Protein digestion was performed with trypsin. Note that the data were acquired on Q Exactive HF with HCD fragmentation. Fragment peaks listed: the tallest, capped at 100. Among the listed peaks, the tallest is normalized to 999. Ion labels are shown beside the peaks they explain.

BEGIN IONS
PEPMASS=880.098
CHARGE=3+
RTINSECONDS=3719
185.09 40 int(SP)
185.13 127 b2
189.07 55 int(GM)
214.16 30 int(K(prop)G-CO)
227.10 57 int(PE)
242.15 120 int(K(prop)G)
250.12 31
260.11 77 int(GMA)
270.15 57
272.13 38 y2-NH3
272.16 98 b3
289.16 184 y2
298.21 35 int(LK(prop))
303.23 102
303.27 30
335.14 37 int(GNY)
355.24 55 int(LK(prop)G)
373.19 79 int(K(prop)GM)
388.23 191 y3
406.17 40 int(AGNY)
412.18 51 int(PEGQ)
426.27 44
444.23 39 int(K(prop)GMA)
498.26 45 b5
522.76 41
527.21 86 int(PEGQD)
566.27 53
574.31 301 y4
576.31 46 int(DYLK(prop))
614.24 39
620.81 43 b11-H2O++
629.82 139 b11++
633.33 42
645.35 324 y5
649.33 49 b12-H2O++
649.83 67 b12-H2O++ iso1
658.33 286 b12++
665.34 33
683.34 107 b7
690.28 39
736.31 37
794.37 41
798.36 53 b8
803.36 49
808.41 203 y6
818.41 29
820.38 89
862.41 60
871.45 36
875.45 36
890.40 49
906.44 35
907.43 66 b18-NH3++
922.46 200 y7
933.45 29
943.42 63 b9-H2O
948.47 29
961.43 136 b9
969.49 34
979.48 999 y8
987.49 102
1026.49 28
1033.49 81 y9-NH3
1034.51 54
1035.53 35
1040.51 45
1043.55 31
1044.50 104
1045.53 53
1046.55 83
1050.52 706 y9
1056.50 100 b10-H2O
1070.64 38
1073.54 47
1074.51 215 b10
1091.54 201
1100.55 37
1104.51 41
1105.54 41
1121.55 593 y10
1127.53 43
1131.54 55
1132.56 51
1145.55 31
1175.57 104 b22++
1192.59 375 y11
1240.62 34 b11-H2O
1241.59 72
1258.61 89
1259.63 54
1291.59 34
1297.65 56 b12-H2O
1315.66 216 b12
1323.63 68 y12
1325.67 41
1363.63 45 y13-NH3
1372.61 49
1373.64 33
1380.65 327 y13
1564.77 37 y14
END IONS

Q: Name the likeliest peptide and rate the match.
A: IASPEGQDYLK(prop)GMAAAGNYAWVNR
ID confidence: 0.90

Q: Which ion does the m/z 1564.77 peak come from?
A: m/z 1564.77 = y14; the last 14 residues (KGMAAAGNYAWVNR), charge 1+.